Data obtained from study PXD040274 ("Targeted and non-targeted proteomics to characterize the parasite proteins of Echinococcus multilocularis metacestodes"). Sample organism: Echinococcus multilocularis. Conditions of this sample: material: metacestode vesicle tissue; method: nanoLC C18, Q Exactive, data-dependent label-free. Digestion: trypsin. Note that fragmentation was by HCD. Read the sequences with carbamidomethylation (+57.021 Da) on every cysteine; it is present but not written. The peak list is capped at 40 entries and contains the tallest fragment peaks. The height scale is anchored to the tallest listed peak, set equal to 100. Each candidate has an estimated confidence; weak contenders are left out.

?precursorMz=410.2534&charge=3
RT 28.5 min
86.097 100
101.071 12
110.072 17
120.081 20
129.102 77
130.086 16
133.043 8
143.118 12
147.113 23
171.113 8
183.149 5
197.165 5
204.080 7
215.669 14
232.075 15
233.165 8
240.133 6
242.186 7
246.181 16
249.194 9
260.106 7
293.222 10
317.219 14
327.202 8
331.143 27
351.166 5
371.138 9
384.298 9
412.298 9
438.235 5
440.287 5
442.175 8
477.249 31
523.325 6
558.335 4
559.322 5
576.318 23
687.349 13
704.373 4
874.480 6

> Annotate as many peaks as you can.
147.113 -> y1, 246.181 -> y2, 317.219 -> y3, 477.249 -> y4, 576.318 -> y5, 704.373 -> y6, 874.480 -> y8, 558.335 -> y10++, 242.186 -> b2, 129.102 -> y1-H2O, 130.086 -> y1-NH3, 687.349 -> y6-NH3, 143.118 -> internal LG-CO, 171.113 -> internal LG, 204.080 -> internal CA-CO, 232.075 -> internal CA, 260.106 -> internal VC, 331.143 -> internal VCA, 86.097 -> L/I immonium, 101.071 -> Q immonium, 133.043 -> C(cam) immonium

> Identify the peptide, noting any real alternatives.
LKLGLQVCAVK
How sure: 99%